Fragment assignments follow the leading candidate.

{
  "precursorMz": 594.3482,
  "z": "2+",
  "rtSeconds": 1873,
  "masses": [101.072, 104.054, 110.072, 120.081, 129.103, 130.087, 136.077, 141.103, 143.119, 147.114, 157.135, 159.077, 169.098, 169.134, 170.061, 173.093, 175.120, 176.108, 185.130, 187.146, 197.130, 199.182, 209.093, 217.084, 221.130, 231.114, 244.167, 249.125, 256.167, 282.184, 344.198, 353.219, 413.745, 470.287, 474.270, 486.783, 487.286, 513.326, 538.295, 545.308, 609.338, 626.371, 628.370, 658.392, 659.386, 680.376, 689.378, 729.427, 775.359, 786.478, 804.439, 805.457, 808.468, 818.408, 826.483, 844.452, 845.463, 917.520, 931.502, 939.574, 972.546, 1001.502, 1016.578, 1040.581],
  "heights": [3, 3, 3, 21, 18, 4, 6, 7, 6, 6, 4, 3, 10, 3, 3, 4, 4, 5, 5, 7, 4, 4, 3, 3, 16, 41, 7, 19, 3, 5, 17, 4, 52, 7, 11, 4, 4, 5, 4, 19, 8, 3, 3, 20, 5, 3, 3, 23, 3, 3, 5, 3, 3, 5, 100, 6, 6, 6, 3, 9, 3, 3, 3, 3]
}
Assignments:
147.11  y1 +K
474.27  y5
545.31  y6 +A
658.39  y7 +L
729.43  y8 +A
826.48  y9 +P
413.75  y9 2+
939.57  y10 +L
470.29  y10 2+
249.13  b2 +FT
129.10  y1-H2O
130.09  y1-NH3
231.11  b2-H2O
344.20  b3-H2O
221.13  a2
141.10  int. PA-CO
157.14  int. AL-CO
169.10  int. PA
185.13  int. AL
256.17  int. ALA
282.18  int. LPA
353.22  int. PALA
101.07  Q immonium
120.08  F immonium
Candidates:
#1 FTLPALAGQAAK (confidence 99%)
Chemical formula: C55H90N14O15; Precursor error: +9.1 ppm; Explained intensity: 72%; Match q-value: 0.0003; Neutral mass: 1186.682 Da; Order taken from the database: F1-T2, G8-A11

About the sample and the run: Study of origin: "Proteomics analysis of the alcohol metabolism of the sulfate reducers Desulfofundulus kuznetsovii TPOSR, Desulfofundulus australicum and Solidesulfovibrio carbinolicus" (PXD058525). Digested with trypsin. Run on Orbitrap Exploris 480, fragmented with HCD.